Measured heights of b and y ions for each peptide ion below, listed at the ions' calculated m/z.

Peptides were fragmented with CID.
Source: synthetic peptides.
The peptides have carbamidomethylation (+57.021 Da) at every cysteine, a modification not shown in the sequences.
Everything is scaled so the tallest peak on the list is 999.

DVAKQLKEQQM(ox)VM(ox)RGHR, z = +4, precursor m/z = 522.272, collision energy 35
175.119	90 "y1"
175.772	7 "y4+++"
185.103	7 "y3++"
215.103	94 "b2"
257.806	8 "y6+++"
263.154	17 "y4++"
286.140	20 "b3"
306.818	4 "y7+++"
312.178	18 "y2"
328.192	27 "b6++"
336.672	15 "y5++"
347.529	10 "b9+++"
349.504	17 "y8+++"
369.199	32 "y3"
386.206	44 "y6++"
390.216	18 "b10+++"
392.190	18 "y9+++"
392.240	18 "b7++"
414.235	36 "b4"
435.205	65 "y10+++"
439.227	28 "b11+++"
456.761	82 "b8++"
459.723	37 "y7++"
472.250	58 "b12+++"
477.903	407 "y11+++"
515.598	30 "y12+++"
521.262	1 "b13+++"
542.293	50 "b5"
558.284	151 "y13+++"
573.296	47 "b14+++"
584.820	24 "b10++"
587.782	178 "y9++"
592.303	29 "b15+++"
624.661	999 "y15+++"
637.989	134 "b16+++"
652.303	230 "y10++"
655.377	57 "b6"
657.684	28 "y16+++"
658.337	25 "b11++"
672.336	26 "y5"
707.872	21 "b12++"
716.351	52 "y11++"
771.404	7 "y6"
772.893	35 "y12++"
781.389	4 "b13++"
783.472	31 "b7"
836.922	31 "y13++"
859.440	4 "b14++"
887.951	4 "b15++"
912.515	5 "b8"
918.440	1 "y7"
936.488	3 "y15++"
956.480	2 "b16++"
1040.573	1 "b9"
1046.498	1 "y8"

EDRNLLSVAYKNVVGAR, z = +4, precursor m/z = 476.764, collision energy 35
152.092	1 "y3++"
175.119	12 "y1"
201.627	15 "y4++"
245.077	2 "b2"
246.156	7 "y2"
248.489	1 "y7+++"
251.161	4 "y5++"
258.114	3 "b4++"
303.178	305 "y3"
308.182	3 "y6++"
314.656	21 "b5++"
326.522	4 "y9+++"
359.545	34 "y10+++"
371.198	205 "b6++"
388.556	94 "y11+++"
401.178	7 "b3"
402.246	79 "y4"
414.714	42 "b7++"
426.251	37 "y12+++"
453.761	100 "y8++"
464.248	28 "b8++"
489.280	429 "y9++"
499.767	31 "b9++"
501.604	91 "b13+++"
501.960	91 "y14+++"
515.221	7 "b4"
553.634	11 "b15+++"
553.993	11 "y15+++"
577.313	5 "b16+++"
582.330	999 "y11++"
615.357	37 "y6"
628.305	67 "b5"
638.872	43 "y12++"
645.346	20 "b11++"
695.414	2 "y13++"
702.367	132 "b12++"
741.389	46 "b6"
743.452	50 "y7"
751.902	409 "b13++"
752.436	409 "y14++"
801.436	3 "b14++"
828.421	11 "b7"
830.486	1 "y15++"
865.465	1 "b16++"
906.516	1 "y8"
927.489	2 "b8"
998.527	1 "b9"
1161.590	1 "b10"
1163.653	1 "y11"

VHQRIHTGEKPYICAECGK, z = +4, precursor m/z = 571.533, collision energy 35
183.100	1 "b3++"
204.134	14 "y2"
212.131	12 "b5+++"
237.135	139 "b2"
247.107	5 "y4++"
257.817	15 "b6+++"
261.151	41 "b4++"
291.500	5 "b7+++"
310.507	13 "b8+++"
317.693	17 "b5++"
362.641	45 "y6++"
364.165	79 "y3"
365.193	50 "b3"
386.222	106 "b6++"
396.220	22 "b10+++"
409.195	6 "y10+++"
419.183	37 "y7++"
428.570	21 "b11+++"
436.746	19 "b7++"
452.209	23 "y11+++"
465.257	34 "b8++"
471.216	31 "y12+++"
493.208	87 "y4"
500.715	33 "y8++"
520.620	187 "b13+++"
521.294	83 "b4"
529.778	66 "b9++"
549.241	351 "y9++"
550.585	100 "y14+++"
564.245	166 "y5"
593.826	47 "b10++"
597.642	35 "b15+++"
613.289	52 "y10++"
634.378	67 "b5"
640.314	168 "y16+++"
640.656	168 "b16+++"
642.352	28 "b11++"
683.000	999 "y17+++"
706.321	129 "y12++"
723.884	71 "b12++"
724.275	324 "y6"
728.686	146 "y18+++"
756.845	265 "y13++"
771.437	81 "b6"
780.426	34 "b13++"
825.374	40 "y14++"
837.359	81 "y7"
860.441	18 "b14++"
872.485	12 "b7"
881.916	24 "y15++"
929.506	11 "b8"
960.481	32 "b16++"
1000.423	12 "y8"
1023.996	3 "y17++"
1040.496	5 "b17++"
1058.549	5 "b9"
1097.475	79 "y9"

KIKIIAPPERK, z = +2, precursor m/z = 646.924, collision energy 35
242.186	69 "b2"
298.728	1 "b5++"
303.214	57 "y2"
349.203	2 "y6++"
370.281	117 "b3"
405.745	33 "y7++"
431.300	12 "b8++"
432.257	1 "y3"
462.287	56 "y8++"
483.365	169 "b4"
495.821	4 "b9++"
526.335	931 "y9++"
529.309	25 "y4"
573.872	192 "b10++"
582.877	731 "y10++"
596.449	246 "b5"
626.362	999 "y5"
667.487	490 "b6"
697.399	638 "y6"
764.539	18 "b7"
810.483	759 "y7"
861.592	5 "b8"
923.567	422 "y8"
990.635	80 "b9"
1051.662	645 "y9"
1146.736	20 "b10"
1164.746	38 "y10"